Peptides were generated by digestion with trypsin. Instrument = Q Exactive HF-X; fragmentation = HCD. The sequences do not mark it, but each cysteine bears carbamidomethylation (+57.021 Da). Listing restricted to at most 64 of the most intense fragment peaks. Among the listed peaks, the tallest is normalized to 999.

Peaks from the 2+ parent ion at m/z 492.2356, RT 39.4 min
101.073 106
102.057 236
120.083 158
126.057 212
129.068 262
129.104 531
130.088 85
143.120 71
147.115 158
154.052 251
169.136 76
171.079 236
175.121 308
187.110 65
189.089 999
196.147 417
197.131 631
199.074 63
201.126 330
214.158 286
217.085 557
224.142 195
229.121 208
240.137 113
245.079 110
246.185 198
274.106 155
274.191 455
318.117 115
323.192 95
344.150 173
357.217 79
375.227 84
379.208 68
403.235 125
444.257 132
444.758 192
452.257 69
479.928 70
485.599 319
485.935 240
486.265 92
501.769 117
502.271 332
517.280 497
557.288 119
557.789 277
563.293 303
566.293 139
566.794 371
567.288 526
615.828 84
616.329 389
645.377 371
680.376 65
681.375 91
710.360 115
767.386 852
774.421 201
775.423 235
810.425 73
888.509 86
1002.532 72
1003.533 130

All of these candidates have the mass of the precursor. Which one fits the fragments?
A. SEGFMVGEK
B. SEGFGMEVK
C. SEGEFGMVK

B, that is, SEGFGMEVK. Totals of matched b and y ions: 6 for A, 8 for B and 6 for C.

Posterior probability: 0.99
Explained peaks: 102.057 is immonium E | 120.083 is immonium F | 129.104 is y_1-H2O | 130.088 is y_1-NH3 | 147.115 is y_1 | 189.089 is a_2 | 199.074 is b_2-H2O | 217.085 is b_2 | 246.185 is y_2 | 274.106 is b_3 | 318.117 is internal GME | 357.217 is y_3-H2O | 375.227 is y_3 | 563.293 is y_5 | 710.360 is y_6 | 767.386 is y_7
Probable co-eluting peptide: QIVEDLEKNEVR, charge 3, m/z 491.27; its peaks: 175.121 is y_1 | 274.191 is y_2 | 403.235 is y_3 | 517.280 is y_4 | 645.377 is y_5 | 774.421 is y_6 | 1002.532 is y_8